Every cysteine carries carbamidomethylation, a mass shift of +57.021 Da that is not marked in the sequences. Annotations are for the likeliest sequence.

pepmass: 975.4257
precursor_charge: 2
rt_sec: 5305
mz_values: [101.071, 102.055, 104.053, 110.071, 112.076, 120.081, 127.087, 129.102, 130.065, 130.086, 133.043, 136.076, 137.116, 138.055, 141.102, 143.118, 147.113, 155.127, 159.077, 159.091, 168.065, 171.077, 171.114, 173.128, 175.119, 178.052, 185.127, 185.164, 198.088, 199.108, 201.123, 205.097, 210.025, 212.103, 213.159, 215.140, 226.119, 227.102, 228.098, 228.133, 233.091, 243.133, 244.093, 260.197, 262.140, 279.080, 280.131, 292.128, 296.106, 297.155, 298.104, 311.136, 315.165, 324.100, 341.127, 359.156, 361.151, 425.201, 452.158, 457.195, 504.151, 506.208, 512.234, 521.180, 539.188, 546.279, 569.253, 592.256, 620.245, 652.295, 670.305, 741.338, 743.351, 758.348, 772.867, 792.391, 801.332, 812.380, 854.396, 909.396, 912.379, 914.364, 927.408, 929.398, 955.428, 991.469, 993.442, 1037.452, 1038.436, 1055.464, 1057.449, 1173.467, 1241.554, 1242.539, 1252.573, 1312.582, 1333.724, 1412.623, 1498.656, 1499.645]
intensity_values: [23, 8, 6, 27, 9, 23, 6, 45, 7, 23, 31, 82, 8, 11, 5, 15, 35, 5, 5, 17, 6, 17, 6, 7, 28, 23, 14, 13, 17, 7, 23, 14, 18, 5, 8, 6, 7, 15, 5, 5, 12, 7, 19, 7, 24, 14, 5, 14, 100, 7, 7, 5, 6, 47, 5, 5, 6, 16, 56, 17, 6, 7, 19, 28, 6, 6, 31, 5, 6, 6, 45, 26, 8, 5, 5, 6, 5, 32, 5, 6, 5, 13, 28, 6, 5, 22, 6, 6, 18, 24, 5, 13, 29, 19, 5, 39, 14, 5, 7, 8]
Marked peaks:
101.071 → Imm-Q
129.102 → y1-H2O
130.086 → y1-NH3
133.043 → a1
136.076 → Imm-Y
143.118 → int VA-CO
147.113 → y1
159.077 → int TG
159.091 → Imm-W
171.114 → int VA
244.093 → int QD
262.140 → y2
292.128 → int YQ
296.106 → a2
297.155 → int QSV-H2O
315.165 → int QSV
324.100 → b2
359.156 → int DAAT
425.201 → y3
452.158 → b3
512.234 → y4
521.180 → b4-H2O
539.188 → b4
569.253 → y5
620.245 → b5-H2O
652.295 → y6-H2O
670.305 → y6
741.338 → y7
812.380 → y8
909.396 → y9-H2O
927.408 → y9
1037.452 → y10-H2O
1038.436 → y10-NH3
1055.464 → y10
1241.554 → y11
1312.582 → y12
1498.656 → y14
Proposed peptide: CYQSVAWQDAATGSYDK
Estimated probability: 99%
PTMs: only the fixed ones | Elemental formula: C84H120N22O30S | Monoisotopic mass: 1948.8261 Da | Matched intensity: 60% | Bond coverage: 15 of 16 | Source protein: Collagen alpha-1(V) chain (COL5A1, P20908) | Residues: 1746-1762 | Protein's organism: Homo sapiens | Observed mass: 1948.837 Da | Residues the ladder does not order: C1-Y2

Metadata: Derived from Homo sapiens. Conditions of this sample: material: breast tumour tissue (FFPE) spiked with super-SILAC mix. Dissociation method: HCD.